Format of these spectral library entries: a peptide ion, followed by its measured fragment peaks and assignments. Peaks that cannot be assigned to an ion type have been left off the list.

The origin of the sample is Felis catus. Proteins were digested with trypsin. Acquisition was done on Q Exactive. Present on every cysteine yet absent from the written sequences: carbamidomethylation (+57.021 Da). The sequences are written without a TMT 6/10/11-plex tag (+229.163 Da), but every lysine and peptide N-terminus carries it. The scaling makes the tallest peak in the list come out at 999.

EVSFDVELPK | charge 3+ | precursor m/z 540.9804
102.055 = 106 <imm. E>
120.081 = 189 <imm. F>
187.108 = 29 <int. VS>
201.124 = 12 <int. VE-CO>
229.119 = 43 <int. VE>
230.170 = 263 <cleaved tag>
237.168 = 242 <y2(2+)>
263.103 = 53 <int. FD>
331.218 = 32 <a1>
350.135 = 22 <int. SFD>
359.212 = 125 <b1>
376.276 = 352 <y1>
430.287 = 36 <a2>
458.282 = 87 <b2>
473.329 = 999 <y2>
527.302 = 43 <b3-H2O>
545.313 = 130 <b3>
586.415 = 44 <y3>
664.391 = 20 <a4>
692.381 = 58 <b4>
807.409 = 650 <b5>
906.479 = 125 <b6>
1007.523 = 20 <a7>
1035.521 = 143 <b7>
Chance of being right: 0.99

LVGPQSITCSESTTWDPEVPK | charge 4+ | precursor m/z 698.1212
101.072 = 13 <imm. Q>
102.056 = 20 <imm. E>
133.043 = 56 <imm. C(cam)>
155.082 = 18 <int. GP>
159.092 = 156 <imm. W>
171.076 = 19 <int. ST-H2O>
173.129 = 34 <int. SI-CO>
183.113 = 12 <int. SI-H2O>
185.092 = 48 <int. DP-CO>
189.087 = 15 <int. ST>
199.071 = 18 <int. SE-H2O>
199.108 = 137 <int. PE-CO>
201.123 = 15 <int. SI>
213.087 = 34 <int. DP>
215.140 = 15 <int. IT>
217.082 = 19 <int. SE>
226.118 = 51 <int. PQ>
227.103 = 287 <int. PE>
230.170 = 301 <cleaved tag>
237.168 = 141 <y2(2+)>
262.085 = 50 <int. TC>
288.135 = 33 <int. TW>
302.114 = 18 <int. WD>
302.172 = 17 <int. SIT>
315.259 = 35 <a1>
326.172 = 49 <int. PEV>
342.130 = 52 <int. DPE>
343.253 = 111 <b1>
359.101 = 36 <int. CSE-H2O>
376.276 = 232 <y1>
377.115 = 15 <int. CSE>
399.749 = 58 <y5(2+)>
403.159 = 16 <int. TWD>
442.323 = 167 <b2>
473.329 = 999 <y2>
499.345 = 245 <b3>
572.397 = 103 <y3>
696.457 = 12 <a5>
701.435 = 36 <y4>
724.459 = 110 <b5>
793.478 = 130 <b6-H2O>
798.493 = 174 <y5>
811.489 = 159 <b6>
896.575 = 15 <a7>
906.559 = 16 <b7-H2O>
913.515 = 31 <y6>
924.576 = 79 <b7>
1025.630 = 65 <b8>
1185.655 = 14 <b9>
Chance of being right: 0.90